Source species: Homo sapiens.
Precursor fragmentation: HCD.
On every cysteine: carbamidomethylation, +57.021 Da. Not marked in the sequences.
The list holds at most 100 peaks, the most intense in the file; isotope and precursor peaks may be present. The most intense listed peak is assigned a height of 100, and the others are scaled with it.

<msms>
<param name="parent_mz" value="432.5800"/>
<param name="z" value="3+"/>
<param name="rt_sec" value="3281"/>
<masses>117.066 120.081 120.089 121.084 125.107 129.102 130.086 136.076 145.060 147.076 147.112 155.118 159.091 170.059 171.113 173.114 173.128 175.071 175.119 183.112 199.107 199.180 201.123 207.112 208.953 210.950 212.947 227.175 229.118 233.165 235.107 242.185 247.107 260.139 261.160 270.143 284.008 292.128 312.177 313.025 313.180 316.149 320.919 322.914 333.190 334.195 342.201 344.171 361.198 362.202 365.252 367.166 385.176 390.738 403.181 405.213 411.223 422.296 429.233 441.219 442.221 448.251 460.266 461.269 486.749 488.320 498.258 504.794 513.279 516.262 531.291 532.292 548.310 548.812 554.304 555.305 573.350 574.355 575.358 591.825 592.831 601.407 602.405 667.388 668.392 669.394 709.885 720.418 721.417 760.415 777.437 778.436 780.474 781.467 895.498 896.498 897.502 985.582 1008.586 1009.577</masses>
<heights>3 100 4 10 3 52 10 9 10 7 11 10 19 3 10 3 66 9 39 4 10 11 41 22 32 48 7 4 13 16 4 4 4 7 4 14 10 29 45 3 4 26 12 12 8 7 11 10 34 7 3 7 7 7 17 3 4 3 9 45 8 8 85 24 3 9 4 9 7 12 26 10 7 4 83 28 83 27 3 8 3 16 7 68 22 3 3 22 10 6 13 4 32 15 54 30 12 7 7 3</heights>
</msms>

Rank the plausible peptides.
LSSLDLLLEHR
Confidence: 99%
Other possibilities: n/a

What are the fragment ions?
173.128 -> a2, 175.119 -> y1, 183.112 -> b2-H2O, 201.123 -> b2, 270.143 -> b3-H2O, 312.177 -> y2, 313.180 -> y2 isotope, 316.149 -> int SLD, 342.201 -> int LDL, 390.738 -> y6 2+, 403.181 -> int SSLD, 429.233 -> int SLDL, 441.219 -> y3, 442.221 -> y3 isotope, 448.251 -> y7 2+, 498.258 -> b5-H2O, 504.794 -> y8 2+, 516.262 -> b5, 548.310 -> y9 2+, 548.812 -> y9 2+ isotope, 554.304 -> y4, 555.305 -> y4 isotope, 591.825 -> y10 2+, 667.388 -> y5, 668.392 -> y5 isotope, 669.394 -> y5 2nd isotope, 780.474 -> y6, 895.498 -> y7, 896.498 -> y7 isotope, 897.502 -> y7 2nd isotope, 1008.586 -> y8

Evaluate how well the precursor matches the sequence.
m/z (calc) = 432.5821; error = -4.9 ppm.